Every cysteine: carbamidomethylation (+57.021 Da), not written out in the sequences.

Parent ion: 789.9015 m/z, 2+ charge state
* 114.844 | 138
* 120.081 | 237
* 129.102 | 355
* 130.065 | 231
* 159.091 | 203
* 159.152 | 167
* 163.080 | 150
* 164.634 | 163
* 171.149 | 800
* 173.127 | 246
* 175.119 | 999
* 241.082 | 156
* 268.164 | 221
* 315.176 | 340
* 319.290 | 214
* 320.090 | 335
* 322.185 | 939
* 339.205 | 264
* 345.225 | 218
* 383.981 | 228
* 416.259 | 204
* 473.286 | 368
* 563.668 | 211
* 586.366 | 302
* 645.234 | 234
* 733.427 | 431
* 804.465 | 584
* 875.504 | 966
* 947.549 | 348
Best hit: VVDGM[Oxidation]DAAAFIQAVR
Match probability: 0.99
Formula: C68H111N19O22S; Calculated mass: 1577.7872 Da; Error: +0.8 ppm; Bonds covered: 7 of 14; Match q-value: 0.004; Species: Pseudomonas aeruginosa; Neutral mass: 1577.788 Da; Order taken from the database: V1-A7, A13-V14
Labelled peaks:
  120.081 imm(F)
  171.149 a2
  175.119 y1
  320.090 internal DGM[Oxidation]
  345.225 y3
  473.286 y4
  586.366 y5
  733.427 y6
  804.465 y7
  875.504 y8

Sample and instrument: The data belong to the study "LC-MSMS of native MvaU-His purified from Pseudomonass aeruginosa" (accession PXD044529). The origin of the sample is Pseudomonas aeruginosa PAO1. Experimental condition: strain: MPAO1 mvaU-His; material: purified MvaU-His protein (gel band). Proteins were subjected to digestion with trypsin. Acquisition instrument: Q Exactive.